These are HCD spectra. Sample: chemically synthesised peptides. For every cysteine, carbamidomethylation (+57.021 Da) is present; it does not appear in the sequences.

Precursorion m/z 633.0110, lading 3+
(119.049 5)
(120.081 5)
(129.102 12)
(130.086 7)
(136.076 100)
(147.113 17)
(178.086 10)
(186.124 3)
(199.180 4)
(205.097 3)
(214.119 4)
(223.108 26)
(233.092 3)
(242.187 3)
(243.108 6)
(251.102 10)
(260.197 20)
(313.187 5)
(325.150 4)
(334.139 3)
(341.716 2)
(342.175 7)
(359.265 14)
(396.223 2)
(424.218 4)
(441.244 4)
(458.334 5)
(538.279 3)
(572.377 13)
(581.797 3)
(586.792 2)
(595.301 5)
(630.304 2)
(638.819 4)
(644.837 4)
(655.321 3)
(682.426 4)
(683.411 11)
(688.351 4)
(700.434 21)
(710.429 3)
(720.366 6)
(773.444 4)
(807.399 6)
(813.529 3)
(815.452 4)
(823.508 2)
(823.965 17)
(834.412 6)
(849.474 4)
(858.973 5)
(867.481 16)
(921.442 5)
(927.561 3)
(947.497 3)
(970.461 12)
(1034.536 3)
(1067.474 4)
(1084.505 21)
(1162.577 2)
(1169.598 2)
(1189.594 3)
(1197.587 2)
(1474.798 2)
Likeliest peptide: YSTFRLSDNIQNVVLK
Conf.: almost certain
Modified residues: none
Theoretical neutral mass: 1896.0105 Da
Precursor error: +0.3 ppm
Share of listed intensity explained: 77%
Order not shown by the fragments: F4-R5, L6-D8
Fragment annotation:
(119.049 5) "unknown"
(120.081 5) "Imm-F"
(129.102 12) "y1-H2O+"
(130.086 7) "y1-NH3+"
(136.076 100) "Imm-Y"
(147.113 17) "y1+"
(178.086 10) "unknown"
(186.124 3) "internal-NV-CO"
(199.180 4) "unknown"
(205.097 3) "unknown"
(214.119 4) "internal-NV"
(223.108 26) "a2+"
(233.092 3) "b2-H2O+"
(242.187 3) "y2-H2O+"
(243.108 6) "internal-QN"
(251.102 10) "b2+"
(260.197 20) "y2+"
(313.187 5) "internal-NVV"
(325.150 4) "unknown"
(334.139 3) "b3-H2O+"
(341.716 2) "unknown"
(342.175 7) "internal-QNV"
(359.265 14) "y3+"
(396.223 2) "unknown"
(424.218 4) "unknown"
(441.244 4) "internal-QNVV"
(458.334 5) "y4+"
(538.279 3) "unknown"
(572.377 13) "y5+"
(581.797 3) "unknown"
(586.792 2) "unknown"
(595.301 5) "unknown"
(630.304 2) "unknown"
(638.819 4) "unknown"
(644.837 4) "unknown"
(655.321 3) "b5+"
(682.426 4) "unknown"
(683.411 11) "y6-NH3+"
(688.351 4) "unknown"
(700.434 21) "y6+"
(710.429 3) "unknown"
(720.366 6) "unknown"
(773.444 4) "y13++"
(807.399 6) "unknown"
(813.529 3) "unknown"
(815.452 4) "y14-NH3++"
(823.508 2) "unknown"
(823.965 17) "y14++"
(834.412 6) "unknown"
(849.474 4) "unknown"
(858.973 5) "y15-NH3++"
(867.481 16) "y15++"
(921.442 5) "unknown"
(927.561 3) "y8+"
(947.497 3) "unknown"
(970.461 12) "b8+"
(1034.536 3) "unknown"
(1067.474 4) "b9-NH3+"
(1084.505 21) "b9+"
(1162.577 2) "unknown"
(1169.598 2) "a10+"
(1189.594 3) "unknown"
(1197.587 2) "b10+"
(1474.798 2) "unknown"